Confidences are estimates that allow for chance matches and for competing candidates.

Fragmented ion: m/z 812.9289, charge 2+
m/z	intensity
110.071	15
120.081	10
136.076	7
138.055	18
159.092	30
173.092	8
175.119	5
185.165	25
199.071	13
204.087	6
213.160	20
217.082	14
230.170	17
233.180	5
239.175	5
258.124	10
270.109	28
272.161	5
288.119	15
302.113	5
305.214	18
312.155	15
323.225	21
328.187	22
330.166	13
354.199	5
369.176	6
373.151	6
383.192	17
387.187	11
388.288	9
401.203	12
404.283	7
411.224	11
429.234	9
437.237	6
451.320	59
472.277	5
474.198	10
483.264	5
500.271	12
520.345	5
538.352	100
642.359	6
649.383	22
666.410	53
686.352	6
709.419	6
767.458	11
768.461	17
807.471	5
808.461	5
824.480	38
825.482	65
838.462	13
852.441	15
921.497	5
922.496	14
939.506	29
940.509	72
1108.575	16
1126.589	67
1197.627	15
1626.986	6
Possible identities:
1. VLDTAWDGTQSK[+304.2071]: 0.99
Chemical formula: C65[13C]7H114N16[15N]2O24
Calculated mass: 1623.8429 Da
Explained intensity: 56%
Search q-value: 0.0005
Species: Rattus norvegicus
Peak labels: 159.092 is imm W | 173.092 is internal-TA | 185.165 is a2 | 199.071 is internal-DT-H2O | 213.160 is b2 | 217.082 is internal-DT | 258.124 is internal-AW | 270.109 is internal-DTA-H2O | 288.119 is internal-DTA | 302.113 is internal-WD | 305.214 is tag ion | 312.155 is internal-LDT-H2O | 328.187 is b3 | 330.166 is internal-LDT | 373.151 is internal-AWD | 401.203 is internal-LDTA | 411.224 is b4-H2O | 429.234 is b4 | 451.320 is y1 | 472.277 is a5 | 474.198 is internal-DTAW | 500.271 is b5 | 520.345 is y2-H2O | 538.352 is y2 | 649.383 is y3-NH3 | 666.410 is y3 | 686.352 is b6 | 767.458 is y4 | 824.480 is y5 | 921.497 is y6-H2O | 939.506 is y6

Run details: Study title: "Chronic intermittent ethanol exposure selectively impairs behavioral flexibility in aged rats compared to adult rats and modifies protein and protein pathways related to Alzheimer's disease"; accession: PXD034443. In terms of species, the sample is from Rattus norvegicus. Sample conditions: material: hippocampus; time: young adult (8 weeks old at start); tmt mix: ethanol gavage and water gavage rats; fraction: 19. Digest: trypsin. Run on Q Exactive HF.